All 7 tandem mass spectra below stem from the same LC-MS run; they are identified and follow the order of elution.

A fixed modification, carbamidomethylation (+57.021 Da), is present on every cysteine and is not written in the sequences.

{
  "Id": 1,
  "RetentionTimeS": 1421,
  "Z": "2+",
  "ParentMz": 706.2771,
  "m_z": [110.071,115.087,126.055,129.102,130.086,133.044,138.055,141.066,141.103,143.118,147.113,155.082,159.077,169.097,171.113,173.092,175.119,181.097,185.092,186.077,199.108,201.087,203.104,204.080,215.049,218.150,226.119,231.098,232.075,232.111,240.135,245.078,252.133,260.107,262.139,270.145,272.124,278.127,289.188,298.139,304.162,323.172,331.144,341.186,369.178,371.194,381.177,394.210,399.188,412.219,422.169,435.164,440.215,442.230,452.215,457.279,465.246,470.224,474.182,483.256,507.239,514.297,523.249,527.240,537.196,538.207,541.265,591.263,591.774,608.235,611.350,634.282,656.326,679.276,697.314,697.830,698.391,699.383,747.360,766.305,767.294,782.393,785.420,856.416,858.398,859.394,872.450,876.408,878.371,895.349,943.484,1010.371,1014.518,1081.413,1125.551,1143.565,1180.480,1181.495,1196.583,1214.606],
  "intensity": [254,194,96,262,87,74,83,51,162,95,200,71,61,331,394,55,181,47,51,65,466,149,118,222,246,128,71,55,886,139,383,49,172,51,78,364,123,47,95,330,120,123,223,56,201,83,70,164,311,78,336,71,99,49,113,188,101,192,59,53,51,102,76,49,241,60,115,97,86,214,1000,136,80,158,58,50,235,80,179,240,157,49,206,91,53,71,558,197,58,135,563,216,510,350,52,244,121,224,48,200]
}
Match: ACVADESAAN(+0.98)CDK - 99%
Explained intensity: 24%; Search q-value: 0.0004; Stretches of unproven order: A1-C2
Explained peaks:
129.102: y1-H2O
130.086: y1-NH3
133.044: imm(C(cam))
147.113: y1
204.080: a2
232.075: b2
262.139: y2
331.144: b3
422.169: y3
537.196: y4
608.235: y5
679.276: y6
766.305: y7
895.349: y8
1010.371: y9
1081.413: y10
1180.480: y11

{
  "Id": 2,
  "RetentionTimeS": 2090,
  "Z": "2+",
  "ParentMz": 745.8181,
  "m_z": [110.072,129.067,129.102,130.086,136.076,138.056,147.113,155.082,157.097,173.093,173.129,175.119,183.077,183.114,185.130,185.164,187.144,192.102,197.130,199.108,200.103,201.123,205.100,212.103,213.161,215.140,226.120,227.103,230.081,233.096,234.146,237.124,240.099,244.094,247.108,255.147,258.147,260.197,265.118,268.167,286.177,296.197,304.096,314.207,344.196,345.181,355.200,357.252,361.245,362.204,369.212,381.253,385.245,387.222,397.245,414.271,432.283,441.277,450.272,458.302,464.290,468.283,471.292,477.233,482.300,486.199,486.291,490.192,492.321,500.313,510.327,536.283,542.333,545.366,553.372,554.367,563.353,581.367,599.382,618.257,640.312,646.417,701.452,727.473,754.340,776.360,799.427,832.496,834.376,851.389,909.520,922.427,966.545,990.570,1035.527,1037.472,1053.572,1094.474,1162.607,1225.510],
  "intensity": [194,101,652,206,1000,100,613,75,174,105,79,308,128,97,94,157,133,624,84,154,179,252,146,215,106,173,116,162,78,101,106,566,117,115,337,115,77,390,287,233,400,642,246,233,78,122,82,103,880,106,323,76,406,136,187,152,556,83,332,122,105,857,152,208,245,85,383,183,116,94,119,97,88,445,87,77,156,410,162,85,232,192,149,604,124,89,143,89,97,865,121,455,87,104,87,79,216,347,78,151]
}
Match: YTMGDAPNYDQSK isolated at M+1 - 99%
Explained intensity: 30%; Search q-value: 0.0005; Stretches of unproven order: Y1-T2, G4-D5, N8-Y9
Explained peaks:
129.102: y1-H2O
130.086: y1-NH3
136.076: imm(Y)
147.113: y1
234.146: y2
237.124: a2
244.094: int(GDA)
247.108: b2-H2O
265.118: b2
304.096: int(MGD)
344.196: y3-H2O
345.181: y3-NH3
362.204: y3
477.233: y4
490.192: int(PNYD)
754.340: y6
851.389: y7
922.427: y8
1094.474: y10
1225.510: y11

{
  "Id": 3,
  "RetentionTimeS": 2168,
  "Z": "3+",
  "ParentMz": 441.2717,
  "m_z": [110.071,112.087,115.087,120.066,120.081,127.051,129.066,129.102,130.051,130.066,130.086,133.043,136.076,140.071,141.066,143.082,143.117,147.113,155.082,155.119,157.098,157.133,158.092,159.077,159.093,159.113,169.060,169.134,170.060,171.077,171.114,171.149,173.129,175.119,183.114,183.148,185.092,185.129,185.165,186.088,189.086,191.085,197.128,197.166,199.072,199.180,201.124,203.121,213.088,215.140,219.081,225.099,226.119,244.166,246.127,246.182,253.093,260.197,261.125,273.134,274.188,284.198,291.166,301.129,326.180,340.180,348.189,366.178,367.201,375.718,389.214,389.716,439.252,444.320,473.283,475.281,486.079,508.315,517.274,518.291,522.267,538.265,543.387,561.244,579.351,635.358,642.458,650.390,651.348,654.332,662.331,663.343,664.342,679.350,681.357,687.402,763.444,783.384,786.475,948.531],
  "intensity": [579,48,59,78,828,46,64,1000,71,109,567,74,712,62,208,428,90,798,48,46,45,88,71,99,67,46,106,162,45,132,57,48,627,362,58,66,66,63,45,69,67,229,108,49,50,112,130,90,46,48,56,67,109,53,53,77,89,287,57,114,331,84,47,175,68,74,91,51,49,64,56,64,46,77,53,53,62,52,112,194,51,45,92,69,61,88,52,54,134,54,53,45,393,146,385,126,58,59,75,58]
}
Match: ANKLDHVVAIIK isolated at M+1 - 99%
Explained intensity: 30%; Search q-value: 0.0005; Stretches of unproven order: A1-N2, K3-H6
Explained peaks:
110.071: imm(H)
129.102: y1-H2O
130.086: y1-NH3
147.113: y1
158.092: a2
169.060: b2-NH3
186.088: b2
260.197: y2
284.198: int(VAI)
340.180: b6++
366.178: int(LDH)
389.716: b7++
439.252: b8++
444.320: y4
543.387: y5
642.458: y6
662.331: b6-NH3
679.350: b6
948.531: b9

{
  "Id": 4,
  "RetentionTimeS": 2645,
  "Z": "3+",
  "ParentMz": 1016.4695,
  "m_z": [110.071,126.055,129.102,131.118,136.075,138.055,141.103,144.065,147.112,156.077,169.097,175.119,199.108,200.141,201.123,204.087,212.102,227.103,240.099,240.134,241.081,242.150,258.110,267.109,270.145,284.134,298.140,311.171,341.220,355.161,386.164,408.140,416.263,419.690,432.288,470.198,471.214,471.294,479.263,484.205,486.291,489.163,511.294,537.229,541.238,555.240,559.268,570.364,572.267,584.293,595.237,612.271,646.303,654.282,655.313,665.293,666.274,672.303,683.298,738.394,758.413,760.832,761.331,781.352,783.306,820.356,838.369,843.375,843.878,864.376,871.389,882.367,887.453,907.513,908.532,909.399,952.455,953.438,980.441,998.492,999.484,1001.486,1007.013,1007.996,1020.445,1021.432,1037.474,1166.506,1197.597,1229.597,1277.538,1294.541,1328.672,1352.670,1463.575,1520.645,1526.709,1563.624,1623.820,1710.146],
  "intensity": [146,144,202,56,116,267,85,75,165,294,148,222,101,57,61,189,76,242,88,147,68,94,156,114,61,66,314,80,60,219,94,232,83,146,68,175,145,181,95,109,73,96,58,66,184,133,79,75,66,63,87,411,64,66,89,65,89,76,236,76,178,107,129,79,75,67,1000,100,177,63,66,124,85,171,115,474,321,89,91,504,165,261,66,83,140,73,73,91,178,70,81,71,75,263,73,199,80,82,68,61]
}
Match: LQSLSVQGASEEPAEPEQEQAPEAAGEQH isolated at M+1 - 90%
Explained intensity: 42%; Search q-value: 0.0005; Stretches of unproven order: L1-Q2, S3-E12, P13-E15, P16-E17, P22-E23, G26-E27
Explained peaks:
110.071: imm(H)
156.077: y1
240.099: int(AGE-H2O)
242.150: b2
258.110: int(AGE)
267.109: y2-NH3
284.134: y2
298.140: int(EPA)
311.171: b3-H2O
355.161: int(PEQ)
386.164: int(QEQ)
419.690: y8++
470.198: y4
484.205: int(EPEQ)
511.294: b5-H2O
541.238: y5
555.240: int(PEAAGE)
595.237: y6-NH3
612.271: y6
683.298: int(PEQEQA)
760.832: y14++
761.331: y14++ iso1
820.356: y8-H2O
838.369: y8
909.399: y9
1020.445: y10-NH3
1037.474: y10
1166.506: y11
1229.597: b12
1277.538: y12-NH3
1294.541: y12
1520.645: y14
1526.709: b15

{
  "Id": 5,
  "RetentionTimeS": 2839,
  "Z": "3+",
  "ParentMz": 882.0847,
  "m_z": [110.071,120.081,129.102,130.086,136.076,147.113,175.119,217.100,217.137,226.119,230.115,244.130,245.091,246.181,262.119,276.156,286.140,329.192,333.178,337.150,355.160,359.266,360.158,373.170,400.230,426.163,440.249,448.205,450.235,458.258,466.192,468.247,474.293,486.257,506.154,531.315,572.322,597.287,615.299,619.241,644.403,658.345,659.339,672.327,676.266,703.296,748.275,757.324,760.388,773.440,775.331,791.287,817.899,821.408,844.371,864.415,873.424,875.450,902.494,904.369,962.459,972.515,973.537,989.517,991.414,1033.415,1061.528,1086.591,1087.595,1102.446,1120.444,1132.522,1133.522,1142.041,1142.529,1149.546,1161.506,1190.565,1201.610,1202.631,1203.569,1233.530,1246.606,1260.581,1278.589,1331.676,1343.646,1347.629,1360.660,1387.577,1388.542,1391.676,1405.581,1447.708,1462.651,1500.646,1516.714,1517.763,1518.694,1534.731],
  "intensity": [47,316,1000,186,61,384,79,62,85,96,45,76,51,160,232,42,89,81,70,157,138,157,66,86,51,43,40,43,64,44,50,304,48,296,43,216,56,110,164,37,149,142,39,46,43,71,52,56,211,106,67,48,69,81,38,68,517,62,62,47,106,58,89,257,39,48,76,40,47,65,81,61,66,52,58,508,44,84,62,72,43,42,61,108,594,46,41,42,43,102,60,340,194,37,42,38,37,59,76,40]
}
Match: FNVDGNSERPSPPPNVDYPLDGEK isolated at M+1 - 85%
Explained intensity: 33%; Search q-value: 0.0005; Stretches of unproven order: F1-N2, D4-P12, N15-D17, P19-L20
Explained peaks:
120.081: imm(F)
129.102: y1-H2O
130.086: y1-NH3
136.076: imm(Y)
147.113: y1
245.091: b2-NH3
262.119: b2
276.156: y2
286.140: int(LDG)
333.178: y3
448.205: y4
615.299: y11-NH3++
658.345: y6
672.327: y12++
821.408: y7
1132.522: y10-NH3
1133.522: y21-NH3++
1142.041: y21++
1149.546: y10
1246.606: y11
1343.646: y12

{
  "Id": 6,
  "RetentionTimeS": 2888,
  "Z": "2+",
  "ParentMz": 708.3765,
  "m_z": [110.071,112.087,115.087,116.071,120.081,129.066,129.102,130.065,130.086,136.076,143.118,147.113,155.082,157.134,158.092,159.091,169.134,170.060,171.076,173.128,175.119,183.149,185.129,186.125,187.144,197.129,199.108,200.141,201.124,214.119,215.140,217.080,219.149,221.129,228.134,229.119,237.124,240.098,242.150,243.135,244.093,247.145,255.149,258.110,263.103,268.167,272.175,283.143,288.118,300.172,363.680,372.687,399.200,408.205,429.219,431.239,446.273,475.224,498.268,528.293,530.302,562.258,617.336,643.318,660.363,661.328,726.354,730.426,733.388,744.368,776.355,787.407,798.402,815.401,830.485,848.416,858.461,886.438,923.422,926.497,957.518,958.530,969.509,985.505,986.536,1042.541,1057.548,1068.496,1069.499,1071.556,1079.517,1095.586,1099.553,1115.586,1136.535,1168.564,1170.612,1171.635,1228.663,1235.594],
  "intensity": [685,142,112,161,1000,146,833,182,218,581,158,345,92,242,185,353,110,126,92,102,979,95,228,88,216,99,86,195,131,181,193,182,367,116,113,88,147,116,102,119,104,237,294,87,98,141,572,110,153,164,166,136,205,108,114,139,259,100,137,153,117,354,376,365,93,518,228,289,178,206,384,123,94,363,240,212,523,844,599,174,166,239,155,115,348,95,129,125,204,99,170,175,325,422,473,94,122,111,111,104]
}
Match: WLEQQLSVAGQR isolated at M+1 - 99%
Explained intensity: 20%; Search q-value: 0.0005; Stretches of unproven order: A9-Q11
Explained peaks:
112.087: imm(R-NH3)
158.092: y1-NH3
159.091: imm(W)
175.119: y1
272.175: a2
300.172: b2
429.219: b3
431.239: y4
530.302: y5
617.336: y6
730.426: y7
798.402: b6
969.509: y9-NH3
986.536: y9
1115.586: y10
1228.663: y11

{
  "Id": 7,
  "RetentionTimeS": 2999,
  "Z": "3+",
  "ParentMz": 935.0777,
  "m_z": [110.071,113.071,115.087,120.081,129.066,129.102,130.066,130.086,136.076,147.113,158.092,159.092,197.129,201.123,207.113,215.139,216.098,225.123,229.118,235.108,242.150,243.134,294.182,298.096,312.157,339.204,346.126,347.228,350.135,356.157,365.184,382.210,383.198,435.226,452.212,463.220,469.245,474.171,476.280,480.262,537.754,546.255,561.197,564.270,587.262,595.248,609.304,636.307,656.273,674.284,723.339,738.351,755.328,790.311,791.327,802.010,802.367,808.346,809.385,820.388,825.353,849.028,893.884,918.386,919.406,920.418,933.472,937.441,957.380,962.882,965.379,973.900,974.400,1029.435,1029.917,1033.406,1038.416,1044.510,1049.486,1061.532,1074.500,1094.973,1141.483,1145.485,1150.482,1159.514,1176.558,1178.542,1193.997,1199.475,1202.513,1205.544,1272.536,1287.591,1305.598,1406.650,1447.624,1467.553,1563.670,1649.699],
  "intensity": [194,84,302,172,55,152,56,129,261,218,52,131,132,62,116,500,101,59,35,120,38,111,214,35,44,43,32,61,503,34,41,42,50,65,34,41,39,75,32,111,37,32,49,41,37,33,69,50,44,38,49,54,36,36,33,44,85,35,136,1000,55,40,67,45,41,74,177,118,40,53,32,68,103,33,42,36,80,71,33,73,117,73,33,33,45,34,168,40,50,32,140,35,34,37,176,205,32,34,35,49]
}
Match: EIRSQLECHSDQNMHQAEEWFK isolated at M+1 - 85% / EIRSQ(+0.98)LECHSDQNMHQAEEWFK - 15%
Deamidation and a 13C precursor both add about 1 Da.
Explained intensity: 39%; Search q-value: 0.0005; Stretches of unproven order: E1-I2, S4-Q5, S10-N13
Explained peaks (best match):
110.071: imm(H)
120.081: imm(F)
129.102: y1-H2O
130.086: y1-NH3
147.113: y1
159.092: imm(W)
215.139: a2
225.123: b2-H2O
243.134: b2
294.182: y2
382.210: b3-NH3
469.245: b4-NH3
480.262: y3
537.754: y8++
609.304: y4
738.351: y5
802.010: y19+++
809.385: y6
825.353: y13++
893.884: y14++
920.418: y7-NH3
937.441: y7
965.379: y15-NH3++
973.900: y15++
974.400: y15++ iso1
1029.917: y16-NH3++
1038.416: y16++
1074.500: y8
1094.973: y17++
1150.482: y18-NH3++
1193.997: y19-NH3++
1202.513: y19++
1205.544: y9
1649.699: y13

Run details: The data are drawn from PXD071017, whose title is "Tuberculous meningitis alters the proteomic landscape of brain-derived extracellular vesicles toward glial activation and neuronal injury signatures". Sample: Oryctolagus cuniculus. Sample details: material: brain-derived extracellular vesicles. enzyme=trypsin. Spectra from Orbitrap Exploris 240.